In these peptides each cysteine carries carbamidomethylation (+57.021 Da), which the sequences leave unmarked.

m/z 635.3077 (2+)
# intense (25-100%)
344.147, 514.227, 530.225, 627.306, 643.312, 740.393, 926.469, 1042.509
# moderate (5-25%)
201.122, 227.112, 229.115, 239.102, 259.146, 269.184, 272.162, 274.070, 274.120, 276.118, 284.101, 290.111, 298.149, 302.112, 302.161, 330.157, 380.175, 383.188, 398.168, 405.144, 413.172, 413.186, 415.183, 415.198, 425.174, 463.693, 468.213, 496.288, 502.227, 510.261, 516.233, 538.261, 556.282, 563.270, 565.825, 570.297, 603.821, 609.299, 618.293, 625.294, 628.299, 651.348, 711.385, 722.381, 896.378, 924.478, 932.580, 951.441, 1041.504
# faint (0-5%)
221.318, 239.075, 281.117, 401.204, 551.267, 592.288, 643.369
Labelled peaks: 227.112 y2 +HA | 298.149 y3 +A | 413.172 y4 +D | 514.227 y5 +T | 627.306 y6 +L | 740.393 y7 +L | 926.469 y8 +W | 1041.504 y9 +D | 229.115 b2 +DI | 344.147 b3 +D | 530.225 b4 +W | 643.312 b5 +L | 609.299 y6-H2O | 722.381 y7-H2O | 625.294 b5-H2O | 201.122 a2 | 502.227 a4 | 274.120 internal DW-CO | 302.112 internal DW | 401.204 internal LTDA | 415.198 internal IDW | 425.174 internal TDAH
Sequences that fit:
#1 DIDWLLTDAHA, probability 0.99
Monoisotopic mass: 1268.6037 Da | Precursor mass error: -2.3 ppm | Intensity explained: 64% | Source protein: Acetyltransferase, GNAT family (CCNA_00859, A0A0H3C7Z7) | Organism: Caulobacter vibrioides | Specificity: one end was not made by the enzyme

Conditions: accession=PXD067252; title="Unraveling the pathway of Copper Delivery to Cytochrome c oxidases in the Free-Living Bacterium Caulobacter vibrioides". The sample analysed here came from Caulobacter vibrioides NA1000. Sample details: strain: NA1000; material: whole cells. Protease for the digest: trypsin. The instrument was timsTOF Pro.